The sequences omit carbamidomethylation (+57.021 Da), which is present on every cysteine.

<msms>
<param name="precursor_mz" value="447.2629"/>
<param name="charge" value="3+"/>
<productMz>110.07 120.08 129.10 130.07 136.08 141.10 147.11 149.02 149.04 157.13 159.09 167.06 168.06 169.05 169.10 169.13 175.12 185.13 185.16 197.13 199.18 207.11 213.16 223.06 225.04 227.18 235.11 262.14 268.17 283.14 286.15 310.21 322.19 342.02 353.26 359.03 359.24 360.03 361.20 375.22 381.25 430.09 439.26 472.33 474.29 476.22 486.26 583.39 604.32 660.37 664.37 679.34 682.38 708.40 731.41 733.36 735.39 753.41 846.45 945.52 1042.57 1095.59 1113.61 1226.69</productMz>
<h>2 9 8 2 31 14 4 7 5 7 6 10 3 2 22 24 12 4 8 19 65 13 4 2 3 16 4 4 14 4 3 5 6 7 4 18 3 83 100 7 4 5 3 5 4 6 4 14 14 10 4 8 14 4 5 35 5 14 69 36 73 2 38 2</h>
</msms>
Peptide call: LIAPVIEKDWR
Conf.: very high, 99%
Chemical formula: C63H102N16O16 | Calculated monoisotopic mass: 1338.7660 Da | Explained intensity: 66% | Cleavages seen: 10 of 10 | Protein match: Intraflagellar transport protein IFT88, putative (Tb11.55.0006, Q386Y0) | Protein positions: 382-392 | Protein's organism: Trypanosoma brucei
Annotation: 175.12 [y1 +R]; 361.20 [y2 +W]; 476.22 [y3 +D]; 604.32 [y4 +K]; 733.36 [y5 +E]; 846.45 [y6 +I]; 945.52 [y7 +V]; 1042.57 [y8 +P]; 1113.61 [y9 +A]; 1226.69 [y10 +I]; 227.18 [b2 +LI]; 1095.59 [y9-H2O]; 199.18 [a2]; 141.10 [int AP-CO]; 157.13 [int IA-CO]; 169.10 [int AP]; 169.13 [int PV-CO]; 185.13 [int IA]; 185.16 [int VI-CO]; 197.13 [int PV]; 213.16 [int VI]; 268.17 [int APV]; 310.21 [int PVI]; 381.25 [int IAPV]; 439.26 [int PVIE]; 486.26 [int IEKD]; 682.38 [int PVIEKD]; 159.09 [imm. W]

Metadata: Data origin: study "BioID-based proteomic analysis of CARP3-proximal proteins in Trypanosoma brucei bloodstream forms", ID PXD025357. The sample was prepared from Trypanosoma brucei. The study asks which proteins lie close to the flagellar tip protein CARP3, which is needed for social motility and tsetse fly salivary gland colonization in Trypanosoma brucei. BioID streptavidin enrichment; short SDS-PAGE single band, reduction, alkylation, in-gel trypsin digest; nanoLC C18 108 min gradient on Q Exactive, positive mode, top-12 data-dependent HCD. The sample: material: cells; time: bloodstream form. The proteins were cleaved with trypsin. Spectra were acquired on Q Exactive. The software merged each recognised isotope cluster into one peak at charge 1.